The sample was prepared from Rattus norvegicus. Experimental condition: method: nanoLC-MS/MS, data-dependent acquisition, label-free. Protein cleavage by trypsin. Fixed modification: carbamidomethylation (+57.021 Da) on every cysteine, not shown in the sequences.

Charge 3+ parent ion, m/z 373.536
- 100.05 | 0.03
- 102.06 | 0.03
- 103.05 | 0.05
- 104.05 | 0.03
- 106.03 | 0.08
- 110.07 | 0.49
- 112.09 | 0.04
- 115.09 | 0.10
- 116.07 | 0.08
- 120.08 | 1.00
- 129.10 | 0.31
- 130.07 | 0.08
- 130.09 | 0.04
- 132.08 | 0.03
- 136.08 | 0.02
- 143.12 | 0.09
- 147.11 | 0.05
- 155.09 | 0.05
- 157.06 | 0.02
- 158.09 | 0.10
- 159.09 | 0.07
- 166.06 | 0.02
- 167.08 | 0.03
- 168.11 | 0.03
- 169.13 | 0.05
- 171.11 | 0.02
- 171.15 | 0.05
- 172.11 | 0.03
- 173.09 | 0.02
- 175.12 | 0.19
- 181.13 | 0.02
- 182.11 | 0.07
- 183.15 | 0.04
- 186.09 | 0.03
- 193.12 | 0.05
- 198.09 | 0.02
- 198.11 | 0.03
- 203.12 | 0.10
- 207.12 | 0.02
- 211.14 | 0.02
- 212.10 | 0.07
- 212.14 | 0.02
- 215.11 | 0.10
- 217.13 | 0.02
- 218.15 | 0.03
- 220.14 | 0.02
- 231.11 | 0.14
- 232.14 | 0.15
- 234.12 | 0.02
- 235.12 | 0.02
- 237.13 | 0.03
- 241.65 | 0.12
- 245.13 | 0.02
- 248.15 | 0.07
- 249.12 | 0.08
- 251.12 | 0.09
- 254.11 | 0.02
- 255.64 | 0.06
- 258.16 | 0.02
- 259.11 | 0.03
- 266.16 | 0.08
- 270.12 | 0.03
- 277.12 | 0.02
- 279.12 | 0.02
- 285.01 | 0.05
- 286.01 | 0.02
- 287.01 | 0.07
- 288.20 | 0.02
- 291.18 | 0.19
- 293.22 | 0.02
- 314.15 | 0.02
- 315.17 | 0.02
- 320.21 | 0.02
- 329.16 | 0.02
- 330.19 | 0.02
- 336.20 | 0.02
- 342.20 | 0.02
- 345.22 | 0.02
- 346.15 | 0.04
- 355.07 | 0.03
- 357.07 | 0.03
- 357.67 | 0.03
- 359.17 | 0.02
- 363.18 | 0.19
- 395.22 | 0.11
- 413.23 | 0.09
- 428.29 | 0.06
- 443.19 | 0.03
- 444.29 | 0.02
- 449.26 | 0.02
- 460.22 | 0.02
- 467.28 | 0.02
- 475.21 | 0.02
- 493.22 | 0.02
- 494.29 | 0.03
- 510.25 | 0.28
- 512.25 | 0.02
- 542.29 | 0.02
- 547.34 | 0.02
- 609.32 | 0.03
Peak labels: {"104.05": "imm M", "110.07": "imm H", "112.09": "imm R-NH3", "120.08": "imm F", "158.09": "y1-NH3", "175.12": "y1", "198.11": "b3-H2O(2+)", "207.12": "b3(2+)", "215.11": "y2-NH3", "217.13": "FP-CO internal", "232.14": "y2", "245.13": "FP internal", "248.15": "b2-H2O", "251.12": "FM-CO internal", "255.64": "b4(2+)", "266.16": "b2", "279.12": "FM internal", "346.15": "y3-NH3", "363.18": "y3", "395.22": "b3-H2O", "413.23": "b3", "493.22": "y4-NH3", "510.25": "y4", "609.32": "y5"}
Peptide matches:
* HKFPVFMGR, 0.99
Modifications: none; Calculated mass: 1117.5855 Da; Matched intensity: 50%; Bond coverage: 7 of 8; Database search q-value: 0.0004; Species: Rattus norvegicus; Observed mass: 1117.586 Da; Order not shown by the fragments: H1-K2